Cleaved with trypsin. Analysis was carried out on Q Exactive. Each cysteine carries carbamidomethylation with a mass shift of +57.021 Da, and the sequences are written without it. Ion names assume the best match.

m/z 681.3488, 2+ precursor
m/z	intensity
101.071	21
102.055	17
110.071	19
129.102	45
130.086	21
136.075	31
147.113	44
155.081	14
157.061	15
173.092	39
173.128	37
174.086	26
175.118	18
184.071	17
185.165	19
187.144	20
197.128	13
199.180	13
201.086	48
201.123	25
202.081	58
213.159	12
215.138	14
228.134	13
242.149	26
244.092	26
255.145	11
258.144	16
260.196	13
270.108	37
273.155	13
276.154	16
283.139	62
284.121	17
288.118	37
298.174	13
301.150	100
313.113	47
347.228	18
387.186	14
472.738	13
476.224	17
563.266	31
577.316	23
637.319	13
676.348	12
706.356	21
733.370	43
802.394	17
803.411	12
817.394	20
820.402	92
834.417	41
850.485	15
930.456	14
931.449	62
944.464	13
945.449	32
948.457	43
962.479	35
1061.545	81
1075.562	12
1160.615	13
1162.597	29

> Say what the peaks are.
147.113 -> y1 | 276.154 -> y2 | 563.266 -> y5 | 676.348 -> y6 | 733.370 -> y7 | 820.402 -> y8 | 948.457 -> y9 | 1061.545 -> y10 | 1160.615 -> y11 | 202.081 -> b2 | 301.150 -> b3 | 129.102 -> y1-H2O | 130.086 -> y1-NH3 | 258.144 -> y2-H2O | 387.186 -> y3-H2O | 802.394 -> y8-H2O | 930.456 -> y9-H2O | 184.071 -> b2-H2O | 283.139 -> b3-H2O | 284.121 -> b3-NH3 | 174.086 -> a2 | 273.155 -> a3 | 173.128 -> internal LS-CO | 185.165 -> internal VL-CO | 201.123 -> internal LS | 213.159 -> internal VL | 242.149 -> internal LQ | 101.071 -> imm Q | 102.055 -> imm E

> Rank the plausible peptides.
1) NSVLQSGLSAEEK	99%
Looks chimeric with: AESLQQETESLK, 2+, precursor 681.84. Ions: 201.086 -> b2 | 260.196 -> y2 | 288.118 -> b3 | 347.228 -> y3 | 577.316 -> y5 | 706.356 -> y6 | 834.417 -> y7 | 962.479 -> y8 | 1075.562 -> y9 | 1162.597 -> y10